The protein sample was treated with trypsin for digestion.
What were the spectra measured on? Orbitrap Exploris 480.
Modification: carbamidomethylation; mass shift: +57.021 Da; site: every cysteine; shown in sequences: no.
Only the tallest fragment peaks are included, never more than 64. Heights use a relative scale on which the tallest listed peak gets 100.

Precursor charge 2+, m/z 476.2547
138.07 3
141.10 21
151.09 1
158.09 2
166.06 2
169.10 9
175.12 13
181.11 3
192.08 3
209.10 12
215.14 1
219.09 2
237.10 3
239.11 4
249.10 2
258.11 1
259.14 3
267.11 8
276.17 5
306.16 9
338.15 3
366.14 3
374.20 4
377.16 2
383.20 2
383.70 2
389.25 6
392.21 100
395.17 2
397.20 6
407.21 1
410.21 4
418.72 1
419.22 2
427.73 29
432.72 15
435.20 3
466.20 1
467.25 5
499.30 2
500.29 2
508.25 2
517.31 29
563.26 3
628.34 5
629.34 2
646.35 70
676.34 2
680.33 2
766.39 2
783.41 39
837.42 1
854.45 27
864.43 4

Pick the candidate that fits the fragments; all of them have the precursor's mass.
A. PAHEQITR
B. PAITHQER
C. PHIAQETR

Option A. Matching b and y ions: 14 for A, 6 for B and 5 for C.

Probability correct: 99%
Labelled peaks: y1 175.12, y2 276.17, y3 389.25, y4 517.31, y5 646.35, y6 783.41, y6++ 392.21, y7 854.45, y7++ 427.73, b2 169.10, b3 306.16, b4 435.20, b5 563.26, b6 676.34, y1-NH3 158.09, y2-NH3 259.14, y4-H2O 499.30, y4-NH3 500.29, y5-H2O 628.34, y6-NH3 766.39, y6-H2O++ 383.20, y6-NH3++ 383.70, y7-NH3 837.42, y7-H2O++ 418.72, y7-NH3++ 419.22, b2-H2O 151.09, a2 141.10, a4 407.21, prec-H2O++ 467.25, internal AH-CO 181.11, internal AH 209.10, internal IT 215.14, internal HE-CO 239.11, internal HE-H2O 249.10, internal EQ 258.11, internal HE 267.11, internal AHE 338.15, internal HEQ-H2O 377.16, internal HEQ 395.17, internal AHEQ 466.20, internal HEQI 508.25